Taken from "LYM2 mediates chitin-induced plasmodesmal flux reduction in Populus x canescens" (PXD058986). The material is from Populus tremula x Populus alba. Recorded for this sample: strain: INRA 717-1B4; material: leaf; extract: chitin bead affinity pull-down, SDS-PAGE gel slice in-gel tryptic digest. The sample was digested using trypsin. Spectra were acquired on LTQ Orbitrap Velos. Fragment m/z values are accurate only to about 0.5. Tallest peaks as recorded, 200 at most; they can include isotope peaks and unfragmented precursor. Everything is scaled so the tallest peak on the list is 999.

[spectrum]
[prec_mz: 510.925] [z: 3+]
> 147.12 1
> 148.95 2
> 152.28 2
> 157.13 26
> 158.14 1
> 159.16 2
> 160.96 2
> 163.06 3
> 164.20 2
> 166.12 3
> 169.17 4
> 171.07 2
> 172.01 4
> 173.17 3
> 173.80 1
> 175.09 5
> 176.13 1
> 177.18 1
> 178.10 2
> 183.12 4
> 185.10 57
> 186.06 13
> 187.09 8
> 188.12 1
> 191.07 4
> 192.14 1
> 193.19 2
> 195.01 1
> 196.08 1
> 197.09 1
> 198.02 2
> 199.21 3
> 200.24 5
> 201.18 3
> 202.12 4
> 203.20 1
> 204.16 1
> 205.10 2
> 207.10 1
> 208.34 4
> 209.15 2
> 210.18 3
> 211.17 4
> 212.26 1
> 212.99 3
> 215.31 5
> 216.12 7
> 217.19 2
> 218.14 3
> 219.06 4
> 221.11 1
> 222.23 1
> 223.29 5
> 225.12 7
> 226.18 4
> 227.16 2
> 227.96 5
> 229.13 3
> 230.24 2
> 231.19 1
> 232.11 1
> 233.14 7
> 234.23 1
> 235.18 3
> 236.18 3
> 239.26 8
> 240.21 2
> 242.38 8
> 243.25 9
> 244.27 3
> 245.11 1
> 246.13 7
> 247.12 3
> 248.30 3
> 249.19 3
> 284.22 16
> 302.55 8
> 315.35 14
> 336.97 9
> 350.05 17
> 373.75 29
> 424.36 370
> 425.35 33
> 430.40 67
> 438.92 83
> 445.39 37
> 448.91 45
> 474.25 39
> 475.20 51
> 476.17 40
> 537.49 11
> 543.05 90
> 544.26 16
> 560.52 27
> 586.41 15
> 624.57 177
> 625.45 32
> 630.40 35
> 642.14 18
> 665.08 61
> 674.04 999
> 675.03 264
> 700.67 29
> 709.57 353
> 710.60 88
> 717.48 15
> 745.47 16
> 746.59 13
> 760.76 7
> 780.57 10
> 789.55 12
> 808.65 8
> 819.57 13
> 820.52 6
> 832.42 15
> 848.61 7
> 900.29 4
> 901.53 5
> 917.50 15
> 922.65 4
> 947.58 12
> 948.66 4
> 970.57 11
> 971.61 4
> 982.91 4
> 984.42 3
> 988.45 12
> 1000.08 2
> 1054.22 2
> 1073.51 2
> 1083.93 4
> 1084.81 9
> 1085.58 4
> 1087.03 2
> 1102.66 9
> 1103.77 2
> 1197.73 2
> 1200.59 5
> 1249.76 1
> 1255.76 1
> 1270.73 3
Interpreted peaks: 674.04: y11²⁺, 709.57: y12²⁺, 624.57: y10²⁺, 430.40: y3, 185.10: b2, 474.25: y8²⁺, 630.40: y5, 157.13: a2
Peptide candidates:
- LAVYHDSDSLPWK (99%)
Formula: C71H103N17O21
Calculated mass: 1529.7514 Da
Intensity explained: 48%
Observed mass: 1529.753 Da
Residues whose order the peaks leave open: Y4-H5, D6-D8, S9-L10, P11-K13